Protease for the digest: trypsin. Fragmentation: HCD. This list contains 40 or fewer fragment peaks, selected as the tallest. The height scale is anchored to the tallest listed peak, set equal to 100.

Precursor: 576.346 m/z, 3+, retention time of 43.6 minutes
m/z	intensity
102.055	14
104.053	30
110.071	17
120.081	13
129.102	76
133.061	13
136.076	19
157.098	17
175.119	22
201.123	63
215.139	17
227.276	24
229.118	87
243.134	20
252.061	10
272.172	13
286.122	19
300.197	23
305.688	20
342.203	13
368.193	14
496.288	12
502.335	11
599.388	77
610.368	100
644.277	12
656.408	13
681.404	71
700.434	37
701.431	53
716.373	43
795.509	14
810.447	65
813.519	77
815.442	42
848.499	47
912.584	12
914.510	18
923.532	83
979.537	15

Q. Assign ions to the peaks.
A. y1 +R at 175.119, y4 +TIL at 502.335, y5 +P at 599.388, y5^2+ at 300.197, y6 +T at 700.434, y7 +L at 813.519, y8 +V at 912.584, b2 +GV at 157.098, b7 at 716.373, b8 +V at 815.442, b9 +V at 914.510, y7-18 at 795.509, a2 at 129.102, int. PGNV at 368.193, immonium Y at 136.076

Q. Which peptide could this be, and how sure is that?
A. GVYKPGNVVLTPTILR (near certain, 99%)